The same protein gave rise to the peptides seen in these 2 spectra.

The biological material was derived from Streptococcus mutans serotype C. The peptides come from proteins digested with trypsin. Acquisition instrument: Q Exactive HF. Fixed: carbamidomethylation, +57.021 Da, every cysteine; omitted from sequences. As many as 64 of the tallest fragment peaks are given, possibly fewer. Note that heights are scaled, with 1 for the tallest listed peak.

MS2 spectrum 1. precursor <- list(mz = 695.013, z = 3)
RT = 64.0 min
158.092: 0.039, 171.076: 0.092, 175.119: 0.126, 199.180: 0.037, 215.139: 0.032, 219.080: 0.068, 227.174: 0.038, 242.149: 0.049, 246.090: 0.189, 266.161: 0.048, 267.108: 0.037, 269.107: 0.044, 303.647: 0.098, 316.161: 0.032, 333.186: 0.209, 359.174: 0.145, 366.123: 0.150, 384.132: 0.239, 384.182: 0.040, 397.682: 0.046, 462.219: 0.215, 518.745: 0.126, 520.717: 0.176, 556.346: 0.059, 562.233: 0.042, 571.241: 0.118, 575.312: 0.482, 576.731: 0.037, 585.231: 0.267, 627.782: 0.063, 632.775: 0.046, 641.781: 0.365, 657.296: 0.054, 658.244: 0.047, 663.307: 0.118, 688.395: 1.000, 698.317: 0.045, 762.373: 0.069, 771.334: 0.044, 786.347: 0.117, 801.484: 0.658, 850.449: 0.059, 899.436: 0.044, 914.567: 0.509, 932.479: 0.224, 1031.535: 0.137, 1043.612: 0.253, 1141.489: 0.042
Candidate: DMHKFEDHELIILETGR
Estimated probability: 99%
Fragment ions: y1 (175.119), y3 (333.186), y5 (575.312), y6 (688.395), y7 (801.484), y8 (914.567), y9 (1043.612), y14 2+ (850.449), b3 (384.132), b8 2+ (520.717), b9 2+ (585.231), b10 2+ (641.781), b11 2+ (698.317), y1-NH3 (158.092), y3-NH3 (316.161), b3-H2O (366.123), b9-NH3 2+ (576.731), b10-H2O 2+ (632.775), a2 (219.080), int LI-CO (199.180), int LI (227.174), int HK (266.161), int HE (267.108), int MH (269.107)
Likely interfering peptide: MNLVGIVGTNSER, charge 2, m/z 695.36; its peaks: b2 (246.090), b3 (359.174), y6 (663.307), y7 (762.373), y9 (932.479)

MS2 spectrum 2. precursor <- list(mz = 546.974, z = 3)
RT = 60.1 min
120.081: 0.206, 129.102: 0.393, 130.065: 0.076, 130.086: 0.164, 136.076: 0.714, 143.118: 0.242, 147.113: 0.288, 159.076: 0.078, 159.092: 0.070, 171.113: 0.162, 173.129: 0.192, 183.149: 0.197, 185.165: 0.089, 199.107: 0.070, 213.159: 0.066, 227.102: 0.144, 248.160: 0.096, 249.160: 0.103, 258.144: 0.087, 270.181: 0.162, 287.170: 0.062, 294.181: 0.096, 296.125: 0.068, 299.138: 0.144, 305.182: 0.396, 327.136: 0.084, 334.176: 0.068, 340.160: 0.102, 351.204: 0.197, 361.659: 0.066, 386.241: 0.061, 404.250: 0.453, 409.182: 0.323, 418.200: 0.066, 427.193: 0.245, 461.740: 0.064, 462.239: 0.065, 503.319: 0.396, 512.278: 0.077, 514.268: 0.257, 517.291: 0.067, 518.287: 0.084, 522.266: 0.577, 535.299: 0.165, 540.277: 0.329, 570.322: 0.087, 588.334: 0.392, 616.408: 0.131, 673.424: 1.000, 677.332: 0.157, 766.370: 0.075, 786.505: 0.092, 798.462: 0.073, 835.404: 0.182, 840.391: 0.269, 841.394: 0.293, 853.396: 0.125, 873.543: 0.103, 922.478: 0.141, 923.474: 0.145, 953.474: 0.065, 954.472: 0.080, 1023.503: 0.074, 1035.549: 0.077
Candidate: TTHSIPESLGIVVGTK
Estimated probability: 99%
Fragment ions: y1 (147.113), y2 (248.160), y3 (305.182), y4 (404.250), y5 (503.319), y6 (616.408), y7 (673.424), y8 (786.505), y9 (873.543), b3 (340.160), b4 (427.193), b5 (540.277), b7 (766.370), b8 (853.396), b10 (1023.503), y1-H2O (129.102), y1-NH3 (130.086), y3-H2O (287.170), y4-H2O (386.241), b4-H2O (409.182), b5-H2O (522.266), b8-H2O (835.404), b8-H2O 2+ (418.200), a5 (512.278), int LG-CO (143.118), int GT (159.076), int LG (171.113), int IV-CO (185.165), int PE-CO (199.107), int IV (213.159), int PE (227.102), int SLG (258.144), int GIV (270.181)
Likely interfering peptide: KLTSSAPIYYYGFK, charge 3, m/z 546.63; its peaks: y2 (294.181), y3 (351.204), y4 (514.268), b6 (588.334), y5 (677.332), y6 (840.391), y7 (953.474)

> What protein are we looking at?
Ribonuclease J (rnj, A0AAX1K353).

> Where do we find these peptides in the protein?
TTHSIPESLGIVVGTK (136-151), DMHKFEDHELIILETGR (282-298).

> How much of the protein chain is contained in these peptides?
The protein has 554 residues and they cover 33 of them (6%).